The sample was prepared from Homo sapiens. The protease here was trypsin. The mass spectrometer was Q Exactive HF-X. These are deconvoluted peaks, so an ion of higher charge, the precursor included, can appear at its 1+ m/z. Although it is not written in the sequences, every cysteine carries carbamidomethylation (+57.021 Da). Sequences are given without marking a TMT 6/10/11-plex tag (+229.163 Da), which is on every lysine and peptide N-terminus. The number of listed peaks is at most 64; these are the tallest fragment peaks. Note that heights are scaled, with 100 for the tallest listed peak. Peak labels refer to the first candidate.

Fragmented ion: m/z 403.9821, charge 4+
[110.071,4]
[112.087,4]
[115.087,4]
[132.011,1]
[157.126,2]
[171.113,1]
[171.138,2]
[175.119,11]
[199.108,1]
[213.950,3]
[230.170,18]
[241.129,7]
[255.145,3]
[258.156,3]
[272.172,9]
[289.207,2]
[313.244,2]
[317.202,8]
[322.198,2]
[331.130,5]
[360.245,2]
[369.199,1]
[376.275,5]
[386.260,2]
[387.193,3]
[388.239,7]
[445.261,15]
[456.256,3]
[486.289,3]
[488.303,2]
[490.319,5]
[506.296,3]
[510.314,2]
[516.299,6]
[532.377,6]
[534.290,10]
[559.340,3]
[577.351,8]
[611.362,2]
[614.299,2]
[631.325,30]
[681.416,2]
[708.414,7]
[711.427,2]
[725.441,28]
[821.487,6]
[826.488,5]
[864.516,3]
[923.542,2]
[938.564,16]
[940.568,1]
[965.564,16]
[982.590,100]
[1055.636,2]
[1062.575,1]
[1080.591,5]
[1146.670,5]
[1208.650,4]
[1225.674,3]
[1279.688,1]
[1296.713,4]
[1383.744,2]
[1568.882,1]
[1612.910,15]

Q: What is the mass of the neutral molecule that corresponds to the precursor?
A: The neutral mass is 1611.899 Da, from (m/z − 1.00728) × 4.

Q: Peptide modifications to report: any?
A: No, none to report.

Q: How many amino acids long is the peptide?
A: 13 residues in total.

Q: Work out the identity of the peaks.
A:
  982.59 y8+
  631.33 b5+
  725.44 y6+
  230.17 cleaved tag
  965.56 y8-NH3+
  1612.91 prec+
  445.26 b3+
  175.12 y1+
  272.17 y2+
  317.20 b1+
  388.24 b2+
  708.41 y6-NH3+
  516.30 b4+
  1080.59 y9-NH3+
  112.09 imm(R-NH3)
  1296.71 y12+
  1208.65 y11-NH3+
  1225.67 y11+
  456.26 int. TRPT
  258.16 int. TR
  864.52 y7-NH3+
  255.15 y2-NH3+
  289.21 a1+
  488.30 a4+
  510.31 y4-NH3+
  611.36 y5-NH3+
  360.25 a2+
  1279.69 y12-NH3+
  199.11 int. PT
  171.11 int. PT-CO

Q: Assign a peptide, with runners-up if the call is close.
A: SAGADTRPTVRPR - firm

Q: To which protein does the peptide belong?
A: NADH dehydrogenase [ubiquinone] iron-sulfur protein 3, mitochondrial (NDUFS3, O75489), residues 38 to 50.

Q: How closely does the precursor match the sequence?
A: Error -0.9 ppm vs. calculated m/z 403.9825.